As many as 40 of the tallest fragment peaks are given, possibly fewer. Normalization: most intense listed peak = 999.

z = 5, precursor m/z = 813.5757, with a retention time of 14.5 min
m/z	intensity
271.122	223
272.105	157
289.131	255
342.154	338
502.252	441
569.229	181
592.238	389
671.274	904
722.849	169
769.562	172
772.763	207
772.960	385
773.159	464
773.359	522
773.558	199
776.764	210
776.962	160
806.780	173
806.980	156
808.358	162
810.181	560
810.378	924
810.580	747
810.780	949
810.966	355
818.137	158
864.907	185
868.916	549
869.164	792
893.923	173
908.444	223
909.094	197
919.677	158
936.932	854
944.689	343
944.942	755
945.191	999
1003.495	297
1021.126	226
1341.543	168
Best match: C[+57.0215]KTSDGRVVPESQC[+57.0215]QTETKPLAIHPC[+57.0215]GDKNC[+57.0215]PAHW
Conf.: tentative
Other possibilities: none close
Marked peaks:
ion	m/z
y11^2	671.27
y16^2	936.93
b9^2	502.25
b5	592.24
y2	342.15
b9	1003.50
b2	289.13
y26^3	1021.13
b24^3	908.44
b2-H2O	271.12
b13^2	722.85
y11	1341.54
b2-NH3	272.11

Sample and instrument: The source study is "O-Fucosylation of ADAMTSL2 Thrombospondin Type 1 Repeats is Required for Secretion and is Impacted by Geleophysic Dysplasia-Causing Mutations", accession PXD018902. Derived from Mus musculus. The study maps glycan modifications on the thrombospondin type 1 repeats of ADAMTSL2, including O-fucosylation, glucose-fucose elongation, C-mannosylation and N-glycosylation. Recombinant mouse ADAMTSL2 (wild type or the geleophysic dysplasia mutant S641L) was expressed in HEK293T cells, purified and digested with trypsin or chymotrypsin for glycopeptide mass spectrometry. Sample details: strain: HEK293T (expression host); material: purified recombinant ADAMTSL2-Myc-6xHis protein. The proteins underwent chymotrypsin digestion. Measured on Q Exactive (HCD).